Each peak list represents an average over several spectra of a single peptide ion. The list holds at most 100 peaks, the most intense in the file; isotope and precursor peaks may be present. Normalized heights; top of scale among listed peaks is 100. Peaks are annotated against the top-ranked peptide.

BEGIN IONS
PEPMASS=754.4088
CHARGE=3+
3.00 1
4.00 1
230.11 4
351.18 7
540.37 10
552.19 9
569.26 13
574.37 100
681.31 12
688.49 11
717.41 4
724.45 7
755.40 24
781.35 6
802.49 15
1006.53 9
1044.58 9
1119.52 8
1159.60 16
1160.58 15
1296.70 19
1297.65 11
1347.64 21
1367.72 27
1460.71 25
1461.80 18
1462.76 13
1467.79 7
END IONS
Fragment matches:
y8: 802.49
y10 +EL: 1044.58
y11 +D: 1159.60
y12 +H: 1296.70
y13 +A: 1367.72
b5: 569.26
y15-H2O 2+: 781.35
b5-NH3 or b10 2+: 552.19
y11 isotope: 1160.58
y12 isotope: 1297.65
Candidate: INPDEILVAHDELDL[+6.0201]PPGVAK, very likely, 90%
Mods: a heavy SILAC label on L15
Elemental formula: C95[13C]6H163N25O33
Calculated mass: 2260.2046 Da
Backbone bonds with an ion: 6 of 20
Taxon: Escherichia coli
Residues whose order the peaks leave open: I1-E5, I6-V8, E12-L13, D14-K21

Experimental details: The sample is from Escherichia coli. MS2 fragmentation method: HCD. Fragments were measured at unit resolution, so match them within 0.5 m/z.